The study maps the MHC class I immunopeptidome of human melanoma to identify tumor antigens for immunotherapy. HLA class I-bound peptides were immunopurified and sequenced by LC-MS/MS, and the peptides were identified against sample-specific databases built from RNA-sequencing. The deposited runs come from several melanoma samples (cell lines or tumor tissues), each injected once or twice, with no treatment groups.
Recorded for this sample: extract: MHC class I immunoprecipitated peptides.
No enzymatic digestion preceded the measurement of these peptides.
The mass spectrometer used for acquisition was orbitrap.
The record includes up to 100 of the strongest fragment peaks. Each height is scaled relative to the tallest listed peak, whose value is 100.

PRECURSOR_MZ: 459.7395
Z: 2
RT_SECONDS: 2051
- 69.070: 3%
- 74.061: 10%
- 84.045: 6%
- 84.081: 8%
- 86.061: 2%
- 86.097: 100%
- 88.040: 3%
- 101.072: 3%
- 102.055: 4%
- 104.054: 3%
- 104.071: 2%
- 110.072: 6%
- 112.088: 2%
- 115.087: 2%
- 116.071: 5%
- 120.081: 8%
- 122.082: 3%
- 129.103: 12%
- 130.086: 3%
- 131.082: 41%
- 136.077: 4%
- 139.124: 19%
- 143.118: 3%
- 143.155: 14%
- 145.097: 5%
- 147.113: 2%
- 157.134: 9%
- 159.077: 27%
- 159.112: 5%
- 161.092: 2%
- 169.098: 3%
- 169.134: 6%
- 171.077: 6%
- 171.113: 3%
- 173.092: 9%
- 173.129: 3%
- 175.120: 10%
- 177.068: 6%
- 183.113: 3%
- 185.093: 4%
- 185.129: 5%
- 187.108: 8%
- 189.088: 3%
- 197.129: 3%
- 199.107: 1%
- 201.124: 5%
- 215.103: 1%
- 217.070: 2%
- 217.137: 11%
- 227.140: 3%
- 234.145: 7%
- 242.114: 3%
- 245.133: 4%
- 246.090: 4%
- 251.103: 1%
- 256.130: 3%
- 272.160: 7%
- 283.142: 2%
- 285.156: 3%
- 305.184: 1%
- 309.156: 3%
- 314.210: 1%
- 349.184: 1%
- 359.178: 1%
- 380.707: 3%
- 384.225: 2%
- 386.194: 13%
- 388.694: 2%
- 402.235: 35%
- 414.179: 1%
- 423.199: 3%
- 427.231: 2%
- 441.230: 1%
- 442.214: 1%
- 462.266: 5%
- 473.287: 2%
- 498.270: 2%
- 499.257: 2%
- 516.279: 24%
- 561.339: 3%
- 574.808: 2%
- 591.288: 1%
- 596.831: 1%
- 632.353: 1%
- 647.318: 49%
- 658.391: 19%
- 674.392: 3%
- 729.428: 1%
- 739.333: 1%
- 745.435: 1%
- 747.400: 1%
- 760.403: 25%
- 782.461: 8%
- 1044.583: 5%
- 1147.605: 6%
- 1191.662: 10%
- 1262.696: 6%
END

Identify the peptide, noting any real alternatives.
- SAIMNPASK (0.99)

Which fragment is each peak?
m/z 84.081: imm(K-17)
m/z 86.097: imm(L/I)
m/z 104.054: imm(M)
m/z 129.103: y1-18
m/z 130.086: y1-17
m/z 131.082: a2
m/z 147.113: y1
m/z 157.134: int(AI-28)
m/z 159.077: b2
m/z 169.098: int(PA)
m/z 185.129: int(AI)
m/z 217.137: int(IM-28)
m/z 234.145: y2
m/z 245.133: int(IM)
m/z 246.090: int(MN)
m/z 256.130: int(PAS)
m/z 272.160: b3
m/z 283.142: int(NPA)
m/z 305.184: y3
m/z 359.178: int(IMN)
m/z 380.707: y7^2+
m/z 384.225: y4-18
m/z 402.235: y4
m/z 414.179: int(MNPA)
m/z 498.270: y5-18
m/z 499.257: y5-17
m/z 516.279: y5
m/z 647.318: y6
m/z 760.403: y7